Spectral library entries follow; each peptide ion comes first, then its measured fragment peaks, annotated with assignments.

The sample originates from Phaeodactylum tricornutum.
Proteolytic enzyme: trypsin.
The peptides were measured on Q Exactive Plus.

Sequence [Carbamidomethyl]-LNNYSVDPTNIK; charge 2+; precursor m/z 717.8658
101.071	7	?
102.055	3	?
110.072	8	?
120.081	10	?
129.102	31	y1-H2O
130.086	6	y1-NH3
136.076	14	imm Y
143.118	100	a1
147.113	13	y1
159.076	3	?
169.133	3	?
171.113	3	b1
175.119	12	?
183.113	3	?
185.164	4	?
186.087	4	?
198.123	18	?
200.139	6	internal-NI-CO
201.123	7	?
214.119	6	?
215.139	3	?
217.133	4	?
226.119	3	?
228.134	4	internal-NI
229.093	5	internal-NN
229.119	3	?
231.113	5	?
240.134	12	?
242.186	7	y2-H2O
244.165	8	?
245.128	14	?
260.197	15	y2
285.155	22	b2
313.150	9	internal-PTN
313.186	3	?
354.176	5	?
358.212	11	?
360.154	4	?
374.240	7	y3
382.169	5	b3-NH3
398.242	5	?
399.197	14	b3
426.234	6	internal-PTNI
428.177	4	internal-DPTN
431.232	5	?
458.235	7	?
459.226	8	?
500.213	4	?
504.317	79	?
562.264	4	b4
572.340	51	y5
614.271	4	?
619.343	3	?
666.345	3	?
674.304	5	?
687.366	5	y6
786.432	6	y7
873.469	13	y8
976.474	3	?
1024.464	3	?
1036.527	6	y9
1083.544	15	?
1150.576	4	y10
1264.613	4	y11
Confidence in the match: highly likely, 90%